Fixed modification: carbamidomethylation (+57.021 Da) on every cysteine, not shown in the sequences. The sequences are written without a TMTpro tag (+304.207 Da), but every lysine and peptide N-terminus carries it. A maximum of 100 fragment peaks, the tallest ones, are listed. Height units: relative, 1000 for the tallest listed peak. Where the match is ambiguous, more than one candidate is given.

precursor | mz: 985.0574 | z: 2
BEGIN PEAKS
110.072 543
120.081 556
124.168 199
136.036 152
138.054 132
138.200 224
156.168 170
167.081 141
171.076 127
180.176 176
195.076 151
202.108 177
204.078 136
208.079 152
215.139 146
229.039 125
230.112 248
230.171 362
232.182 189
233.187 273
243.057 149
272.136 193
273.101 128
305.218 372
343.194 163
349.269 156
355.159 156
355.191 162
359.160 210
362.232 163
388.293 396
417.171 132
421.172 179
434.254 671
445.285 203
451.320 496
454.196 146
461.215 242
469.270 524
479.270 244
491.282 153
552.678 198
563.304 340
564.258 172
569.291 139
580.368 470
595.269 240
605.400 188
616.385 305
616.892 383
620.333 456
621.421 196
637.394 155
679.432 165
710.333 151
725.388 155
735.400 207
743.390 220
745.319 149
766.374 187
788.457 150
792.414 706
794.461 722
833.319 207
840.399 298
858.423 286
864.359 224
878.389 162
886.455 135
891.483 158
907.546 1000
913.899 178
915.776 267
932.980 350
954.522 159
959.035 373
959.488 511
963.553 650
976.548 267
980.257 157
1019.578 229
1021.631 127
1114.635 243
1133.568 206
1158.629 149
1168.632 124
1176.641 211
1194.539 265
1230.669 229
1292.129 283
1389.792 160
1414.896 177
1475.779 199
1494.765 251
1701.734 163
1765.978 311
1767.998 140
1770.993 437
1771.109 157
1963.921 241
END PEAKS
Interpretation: EETQ[Deamidated]LRLDVEK (fairly confident)
PTMs: deamidation on Q4; Chemical formula: C73[13C]14H147N17[15N]4O29; Theoretical neutral mass: 1968.1025 Da; Mass error: -1.1 ppm; Explained intensity: 18%; Cleavages seen: 7 of 10; Taxon: Homo sapiens; Precursor neutral mass: 1968.100 Da; Residues the ladder does not order: T3-R6
Explained peaks:
434.254,b1
451.320,y1
563.304,b2
580.368,y2
679.432,y3
794.461,y4
907.546,y5
976.548,p-NH3++
1158.629,b7-NH3
1389.792,y9-NH3

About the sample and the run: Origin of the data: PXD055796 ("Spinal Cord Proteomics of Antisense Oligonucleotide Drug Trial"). Organism(s): Homo sapiens. Sample conditions: run type: fraction series; material: spinal cord tissue; extract: high-pH reversed-phase peptide fraction; fraction: 55. Cleaved with trypsin. These are HCD spectra acquired on Orbitrap Astral.